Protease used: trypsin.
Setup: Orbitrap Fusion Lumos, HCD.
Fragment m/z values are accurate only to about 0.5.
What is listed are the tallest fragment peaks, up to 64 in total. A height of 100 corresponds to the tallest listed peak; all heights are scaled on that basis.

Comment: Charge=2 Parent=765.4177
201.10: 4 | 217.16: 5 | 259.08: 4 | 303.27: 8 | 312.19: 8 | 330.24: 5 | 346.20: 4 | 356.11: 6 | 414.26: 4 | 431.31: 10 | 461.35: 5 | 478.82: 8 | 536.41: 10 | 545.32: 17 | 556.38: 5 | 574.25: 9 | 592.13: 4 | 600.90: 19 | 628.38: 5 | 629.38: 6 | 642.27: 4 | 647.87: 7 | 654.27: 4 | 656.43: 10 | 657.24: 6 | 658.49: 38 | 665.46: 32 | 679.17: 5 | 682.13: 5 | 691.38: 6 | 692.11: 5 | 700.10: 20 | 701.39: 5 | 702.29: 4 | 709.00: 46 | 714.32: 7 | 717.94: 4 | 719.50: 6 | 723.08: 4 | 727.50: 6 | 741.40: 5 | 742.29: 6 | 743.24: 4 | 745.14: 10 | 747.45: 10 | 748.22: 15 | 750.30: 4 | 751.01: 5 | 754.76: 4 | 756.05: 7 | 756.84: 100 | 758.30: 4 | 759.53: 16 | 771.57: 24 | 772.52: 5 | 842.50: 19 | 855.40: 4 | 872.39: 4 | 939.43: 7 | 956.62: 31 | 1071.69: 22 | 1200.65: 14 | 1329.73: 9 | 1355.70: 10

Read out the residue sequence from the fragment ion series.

Neutral precursor mass: 1528.821 Da, from m/z 765.4177 at charge 2+.

From the C-terminus, the y series, with water plus one proton (19.018) as its origin:
y2 303.27: +284.25 = possibly F + H, or H + M(+15.99), or K/Q + R
y3 431.31: +128.04 = K/Q
y4 545.32: +114.01 = N
y5 658.49: +113.17 = L/I
y6 771.57: +113.08 = L/I
y7 842.50: +70.93 = A
y8 956.62: +114.12 = N
y9 1071.69: +115.07 = D
y10 1200.65: +128.96 = E
y11 1329.73: +129.08 = E
MH+ exceeds the last y ion by 200.10, corresponding to possibly A + E, or L/I + S, or T + V

b series, read from the N-terminus, beginning at a proton (1.007):
b2 201.10: +200.09 = possibly A + E, or L/I + S, or T + V
b3 330.24: +129.14 = E
b5 574.25: +244.01 = possibly D + E, or F + P, or L/I + M, or M(+15.99) + P
b7 759.53: +185.28 = possibly A + N, or G + K/Q
b8 872.39: +112.86 = L/I
b? 1355.70: +483.31 = a gap (residues unknown)
Beyond the last b ion, up to the whole peptide (MH+, less water): 156.12 = R

Across the two ladders, b 1355.70 to the complement of y 303.27: 128.13 = K/Q

From these steps alone: (200.09 Da)EEDNALLN(K/Q)(K/Q)R. Mass does not tell L from I, so L stands for either.

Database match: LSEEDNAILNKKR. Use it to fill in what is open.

LS accounts for the 200.09 gap (calc. 200.116).
Peptide mass: 1528.821 Da (calculated).

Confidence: near certain, 99%
Ion assignments: b2 at 201.10 | y2 at 303.27 | b3-H2O at 312.19 | b3 at 330.24 | y3-NH3 at 414.26 | y3 at 431.31 | y8 2+ at 478.82 | y9 2+ at 536.41 | y4 at 545.32 | b5-H2O at 556.38 | b5 at 574.25 | y10 2+ at 600.90 | y11-H2O 2+ at 656.43 | y5 at 658.49 | y11 2+ at 665.46 | y12-H2O 2+ at 700.10 | y12 2+ at 709.00 | b7-H2O at 741.40 | b7-NH3 at 742.29 | b7-NH3 13C at 743.24 | prec-H2O 2+ at 756.84 | b7 at 759.53 | y6 at 771.57 | y6 13C at 772.52 | y7 at 842.50 | b8-NH3 at 855.40 | b8 at 872.39 | y8 at 956.62 | y9 at 1071.69 | y10 at 1200.65 | y11 at 1329.73 | b12 at 1355.70